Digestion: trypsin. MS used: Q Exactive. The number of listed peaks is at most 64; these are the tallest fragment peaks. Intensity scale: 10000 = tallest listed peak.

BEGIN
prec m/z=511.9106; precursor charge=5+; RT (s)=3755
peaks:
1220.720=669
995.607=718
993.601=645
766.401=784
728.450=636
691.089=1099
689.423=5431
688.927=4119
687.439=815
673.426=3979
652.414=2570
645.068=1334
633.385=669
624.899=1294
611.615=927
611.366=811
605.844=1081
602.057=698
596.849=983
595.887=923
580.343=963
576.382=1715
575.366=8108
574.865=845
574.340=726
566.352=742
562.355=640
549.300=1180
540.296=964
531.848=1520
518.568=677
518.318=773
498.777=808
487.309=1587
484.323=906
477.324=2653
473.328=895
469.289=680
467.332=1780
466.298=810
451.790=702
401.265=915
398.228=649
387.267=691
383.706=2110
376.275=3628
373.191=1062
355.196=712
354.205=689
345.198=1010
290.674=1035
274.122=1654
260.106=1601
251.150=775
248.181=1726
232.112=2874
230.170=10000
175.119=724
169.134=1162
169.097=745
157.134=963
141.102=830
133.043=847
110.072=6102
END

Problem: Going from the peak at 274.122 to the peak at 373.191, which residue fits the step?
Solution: The gap comes to 99.069. The residue that fits is valine (V), residue mass 99.068.

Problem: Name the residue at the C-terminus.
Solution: That is lysine (K).

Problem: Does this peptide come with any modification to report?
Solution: Yes, the peptide bears carbamidomethylation on C2, a TMT 6/10/11-plex tag on K7, a TMT 6/10/11-plex tag on K13 and a TMT 6/10/11-plex tag on K16.

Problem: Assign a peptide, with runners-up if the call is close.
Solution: LC(cam)VLHEK(tmt)TPVSEK(tmt)VTK(tmt)
Match confidence: near certain
Next best: n/a

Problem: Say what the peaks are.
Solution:
ion	m/z
y1	376.28
y2	477.32
y4++	467.33
y5++	531.85
y6++	575.37
y7++	624.90
y8++	673.43
y10+++	602.06
y11+++	645.07
y13+++	728.45
b2	274.12
b3	373.19
b8++	605.84
a3	345.20
int(SEK(tmt))	574.34
imm. H	110.07
imm. C(cam)	133.04
cleaved tag	230.17

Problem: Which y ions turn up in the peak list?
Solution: y1, y2, y4, y5, y6, y7, y8, y10, y11 and y13.